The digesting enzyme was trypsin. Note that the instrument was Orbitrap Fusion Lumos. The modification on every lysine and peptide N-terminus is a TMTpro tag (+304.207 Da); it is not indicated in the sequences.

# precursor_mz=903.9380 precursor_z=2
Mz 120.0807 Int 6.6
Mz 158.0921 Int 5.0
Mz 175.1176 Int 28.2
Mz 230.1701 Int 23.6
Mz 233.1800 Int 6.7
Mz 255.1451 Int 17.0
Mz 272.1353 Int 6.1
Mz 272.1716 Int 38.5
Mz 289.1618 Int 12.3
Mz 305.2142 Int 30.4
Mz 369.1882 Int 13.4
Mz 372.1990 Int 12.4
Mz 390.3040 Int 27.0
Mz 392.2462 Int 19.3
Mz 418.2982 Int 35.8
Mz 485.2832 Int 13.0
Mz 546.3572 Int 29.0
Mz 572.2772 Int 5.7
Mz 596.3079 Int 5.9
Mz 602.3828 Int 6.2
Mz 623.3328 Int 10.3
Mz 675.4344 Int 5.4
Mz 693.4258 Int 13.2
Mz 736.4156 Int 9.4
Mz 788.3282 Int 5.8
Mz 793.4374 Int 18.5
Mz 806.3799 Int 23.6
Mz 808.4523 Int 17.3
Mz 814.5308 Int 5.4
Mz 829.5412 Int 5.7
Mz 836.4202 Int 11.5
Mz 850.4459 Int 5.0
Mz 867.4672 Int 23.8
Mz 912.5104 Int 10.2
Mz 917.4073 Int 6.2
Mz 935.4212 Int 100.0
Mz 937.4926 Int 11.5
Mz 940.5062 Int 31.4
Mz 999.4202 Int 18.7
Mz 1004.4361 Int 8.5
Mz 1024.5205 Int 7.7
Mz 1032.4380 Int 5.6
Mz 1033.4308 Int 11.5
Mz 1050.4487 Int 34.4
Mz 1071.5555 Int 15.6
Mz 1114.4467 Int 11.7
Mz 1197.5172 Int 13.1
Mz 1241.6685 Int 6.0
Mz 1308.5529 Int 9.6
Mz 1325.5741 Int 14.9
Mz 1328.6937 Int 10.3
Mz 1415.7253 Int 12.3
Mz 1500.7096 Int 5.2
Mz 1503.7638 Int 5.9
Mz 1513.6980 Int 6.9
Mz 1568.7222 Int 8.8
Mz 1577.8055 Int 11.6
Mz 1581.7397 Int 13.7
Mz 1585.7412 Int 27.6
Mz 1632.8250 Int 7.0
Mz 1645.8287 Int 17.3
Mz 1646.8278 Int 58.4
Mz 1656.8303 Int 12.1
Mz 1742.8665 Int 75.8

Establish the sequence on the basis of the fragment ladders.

Taking the precursor at m/z 903.9380 with its charge of 2+, we get a neutral mass of 1805.861 Da.

Take water plus a proton (19.018) as the start and read the y series from the C-terminus:
y1 175.1176: +156.0998 = R
y2 289.1618: +114.0442 = N
y? 999.4202: +710.2584 = an unresolved gap
y? 1114.4467: +115.0265 = perhaps D
MH+ exceeds the last y ion by 692.42, corresponding to an unresolved gap

The b ions, taken from the N-terminus, build up from a proton (1.007):
b1 418.2982: +417.2909 = L/I with the terminal +304.21
b2 546.3572: +128.0590 = Q
b3 693.4258: +147.0686 = F
b4 808.4523: +115.0265 = perhaps D
b5 937.4926: +129.0403 = E
b6 1024.5205: +87.0279 = S

From b 1024.5205, y 289.1618 and the neutral mass: 494.19 = an unresolved gap

These steps get as far as LQF{115.0265}ES{494.19}NR, leaving the gaps open. Leu and Ile weigh the same, so both are written L.

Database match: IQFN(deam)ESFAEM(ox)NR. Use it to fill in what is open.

N(deam) accounts for the 115.0265 gap (calc. 115.027).
FAEM(ox) accounts for the 494.19 gap (calc. 494.184).
The whole peptide comes to 1805.858 Da, against 1805.861 measured.

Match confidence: 0.99
Matched peaks:
935.4212: y8-CH4SO
418.2982: b1
1050.4487: y9-CH4SO
305.2142: intact tag
546.3572: b2
175.1176: y1
390.3040: a1
806.3799: y7-CH4SO
999.4202: y8
808.4523: b4
1325.5741: y11-CH4SO
693.4258: b3
1197.5172: y10-CH4SO
372.1990: y3-CH4SO
289.1618: y2
1114.4467: y9
937.4926: b5
1024.5205: b6
120.0807: immonium F
272.1353: y2-NH3
572.2772: y5-CH4SO
1500.7096: b10-H2O
158.0921: y1-NH3